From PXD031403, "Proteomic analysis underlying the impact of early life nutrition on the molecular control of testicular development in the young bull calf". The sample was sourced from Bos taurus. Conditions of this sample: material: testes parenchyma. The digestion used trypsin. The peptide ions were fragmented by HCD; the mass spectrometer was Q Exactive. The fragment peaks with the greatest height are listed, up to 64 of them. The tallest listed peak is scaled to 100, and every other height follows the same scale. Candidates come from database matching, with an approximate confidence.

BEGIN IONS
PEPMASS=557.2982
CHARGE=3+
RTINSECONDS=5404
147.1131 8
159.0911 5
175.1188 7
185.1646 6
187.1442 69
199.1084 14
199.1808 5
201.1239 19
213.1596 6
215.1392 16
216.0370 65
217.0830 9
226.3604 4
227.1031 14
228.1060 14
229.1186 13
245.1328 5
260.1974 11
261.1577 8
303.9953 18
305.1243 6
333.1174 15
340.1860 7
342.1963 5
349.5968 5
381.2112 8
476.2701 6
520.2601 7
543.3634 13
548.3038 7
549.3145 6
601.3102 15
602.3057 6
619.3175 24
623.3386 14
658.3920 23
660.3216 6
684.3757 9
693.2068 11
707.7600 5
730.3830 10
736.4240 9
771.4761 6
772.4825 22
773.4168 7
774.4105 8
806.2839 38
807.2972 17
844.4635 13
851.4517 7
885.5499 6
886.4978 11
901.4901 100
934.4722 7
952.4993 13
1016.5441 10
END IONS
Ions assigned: y1 at 147.1131 | y2 at 260.1974 | y4 at 476.2701 | y5 at 623.3386 | y6 at 736.4240 | y7 at 851.4517 | y8 at 952.4993 | b6 at 619.3175 | b9 at 934.4722 | b6-H2O at 601.3102
Peptide: HTPPSVVTDLFTDIK, 0.99
Modified residues: none
Calculated mass: 1668.8723 Da
Precursor mass error: +0.3 ppm
Share of listed intensity explained: 14%
Cleavages seen: 8 of 14
Species: Bos taurus
Precursor neutral mass: 1668.873 Da